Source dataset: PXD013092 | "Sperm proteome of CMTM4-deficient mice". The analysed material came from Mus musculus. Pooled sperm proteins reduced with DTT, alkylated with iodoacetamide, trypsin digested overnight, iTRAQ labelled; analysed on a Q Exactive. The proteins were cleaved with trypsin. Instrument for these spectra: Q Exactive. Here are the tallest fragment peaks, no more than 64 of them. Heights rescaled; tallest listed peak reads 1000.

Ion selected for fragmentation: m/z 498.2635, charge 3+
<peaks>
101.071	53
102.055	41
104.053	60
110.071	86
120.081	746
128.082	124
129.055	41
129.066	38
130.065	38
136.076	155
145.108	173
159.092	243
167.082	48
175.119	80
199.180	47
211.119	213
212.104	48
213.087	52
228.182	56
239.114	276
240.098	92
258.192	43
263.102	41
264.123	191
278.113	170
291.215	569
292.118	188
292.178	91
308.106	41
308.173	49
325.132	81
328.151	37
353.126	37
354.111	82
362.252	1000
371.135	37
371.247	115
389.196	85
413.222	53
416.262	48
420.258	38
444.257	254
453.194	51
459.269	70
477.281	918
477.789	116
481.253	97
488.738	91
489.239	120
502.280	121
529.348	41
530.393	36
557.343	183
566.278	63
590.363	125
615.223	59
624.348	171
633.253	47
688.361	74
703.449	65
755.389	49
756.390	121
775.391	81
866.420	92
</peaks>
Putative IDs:
- (+144.10)-LGELPSWIMM(+15.99)R, 50%
- (+144.10)-LGELPSWIM(+15.99)MR, 40%
The doubt is over which residue is modified.
Source protein: ATP synthase F(0) complex subunit f, mitochondrial (Atp5mf, P56135)
Location: 17-27
Precursor neutral mass: 1491.769 Da
Marked peaks (best match): 444.26 (b3), 159.09 (imm(W)), 557.34 (b4), 145.11 (tag ion), 502.28 (y4-CH4SO), 389.20 (y3-CH4SO), 775.39 (y6-CH4SO), 175.12 (y1), 688.36 (y5-CH4SO), 566.28 (y4), 104.05 (imm(M)), 453.19 (y3), 416.26 (a3), 258.19 (b1), 529.35 (a4), 102.06 (imm(E))